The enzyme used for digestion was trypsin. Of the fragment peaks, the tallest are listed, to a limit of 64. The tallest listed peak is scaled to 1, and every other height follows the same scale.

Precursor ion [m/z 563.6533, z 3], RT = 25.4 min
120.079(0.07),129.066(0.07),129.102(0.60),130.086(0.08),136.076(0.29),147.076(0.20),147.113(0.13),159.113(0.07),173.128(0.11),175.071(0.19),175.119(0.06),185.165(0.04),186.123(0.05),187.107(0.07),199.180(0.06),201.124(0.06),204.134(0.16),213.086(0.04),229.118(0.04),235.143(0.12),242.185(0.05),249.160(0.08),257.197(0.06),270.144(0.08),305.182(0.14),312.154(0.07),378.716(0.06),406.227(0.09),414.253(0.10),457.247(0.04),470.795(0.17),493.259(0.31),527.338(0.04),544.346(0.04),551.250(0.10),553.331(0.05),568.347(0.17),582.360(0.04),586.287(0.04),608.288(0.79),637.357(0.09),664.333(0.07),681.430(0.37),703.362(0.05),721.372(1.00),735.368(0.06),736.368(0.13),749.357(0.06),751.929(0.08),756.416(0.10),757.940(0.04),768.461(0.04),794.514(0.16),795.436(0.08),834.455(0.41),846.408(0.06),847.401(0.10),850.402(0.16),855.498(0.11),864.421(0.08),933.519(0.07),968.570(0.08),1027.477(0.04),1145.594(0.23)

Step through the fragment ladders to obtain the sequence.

The precursor sits at m/z 563.6533 with charge 3+, so the neutral mass is 1687.938 Da.

The y-ion series, read from the C-terminus, with a start of 19.018 (water plus a proton):
y1 147.113: +128.095 = K
y2 204.134: +57.021 = G
y3 305.182: +101.048 = T
y4 406.227: +101.045 = T
y5 493.259: +87.032 = S
y6 608.288: +115.029 = D
y7 721.372: +113.084 = L/I
y8 834.455: +113.083 = L/I
y9 933.519: +99.064 = V
y11 1145.594: +212.075 = perhaps D + P (order unknown)
Whole peptide (MH+) minus the last y ion: 543.35 = an unread stretch

b ladder (N-terminus first), start = proton (1.007):
b2 175.071: +174.064 = perhaps S + S
b ion 544.346: +369.275 = an unread stretch
b ion 756.416: +212.070 = perhaps D + P (order unknown)
b ion 855.498: +99.082 = V
b ion 968.570: +113.072 = L/I

Partial sequence: {174.064}{369.275}{212.070}VLLDSTTGK. L = Leu or Ile.

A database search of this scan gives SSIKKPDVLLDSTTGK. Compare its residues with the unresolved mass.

SS weighs 174.064, for the gap of 174.064.
IKK weighs 369.274, for the gap of 369.275.
PD weighs 212.080, for the gap of 212.070.
The peptide's calculated mass is 1687.936 Da.

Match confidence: 99%
Peak labels:
y1	147.113
y2	204.134
y3	305.182
y4	406.227
y5	493.259
y6	608.288
y7	721.372
y8	834.455
y9	933.519
y11	1145.594
y12^2+	637.357
y14^2+	757.940
b2	175.071
b5	544.346
b7	756.416
b7^2+	378.716
b8	855.498
b9	968.570
y1-H2O	129.102
y1-NH3	130.086
y2-H2O	186.123
y2-NH3	187.107
y7-H2O	703.362
b3-H2O	270.144
a2	147.076
int SI-CO	173.128
int SI	201.124
int PD	213.086
int LD	229.118
int IK	242.185
int KK	257.197
int PDV	312.154